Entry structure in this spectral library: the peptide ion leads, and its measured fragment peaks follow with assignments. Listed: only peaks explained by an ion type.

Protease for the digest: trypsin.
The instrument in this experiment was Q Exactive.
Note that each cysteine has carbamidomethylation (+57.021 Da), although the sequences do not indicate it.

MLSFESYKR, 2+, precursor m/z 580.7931
102.055 [2] imm. E
104.053 [29] imm. M
112.087 [2] imm. R-NH3
120.081 [15] imm. F
136.076 [7] imm. Y
158.093 [6] y1-NH3
175.119 [31] y1
201.124 [3] internal LS
207.113 [17] internal SF-CO
217.137 [78] a2
235.107 [6] internal SF
245.132 [11] b2
286.187 [6] y2-NH3
292.165 [3] internal YK
303.212 [2] y2
314.153 [4] b3-H2O
332.163 [5] b3
364.152 [2] internal SFE
449.248 [2] y3-NH3
458.732 [3] y7++
466.277 [2] y3
536.285 [2] y4-NH3
553.311 [28] y4
664.337 [2] y5-H2O
682.352 [25] y5
829.419 [22] y6
898.441 [3] y7-H2O
899.432 [10] y7-NH3
916.456 [100] y7
1029.532 [11] y8
Posterior probability: 99%

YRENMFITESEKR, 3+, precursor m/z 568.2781
112.088 [3] imm. R-NH3
120.081 [100] imm. F
136.076 [9] imm. Y
158.092 [1] y1-NH3
175.119 [23] y1
203.102 [7] internal TE-CO
217.082 [1] internal ES
231.097 [2] internal TE
286.187 [4] y2-NH3
303.146 [6] b2-NH3
303.214 [23] y2
375.191 [2] y6++
415.232 [1] y3-NH3
432.259 [2] y3
449.214 [1] b3
502.262 [1] y4-NH3
519.290 [24] y4
535.262 [3] a4
563.257 [30] b4
630.317 [2] y5-H2O
648.334 [20] y5
666.305 [43] a5
694.299 [46] b5
732.352 [2] y6-NH3
749.377 [62] y6
813.372 [47] a6
841.368 [38] b6
862.466 [15] y7
954.447 [2] b7
1037.486 [2] b8-H2O
Posterior probability: 99%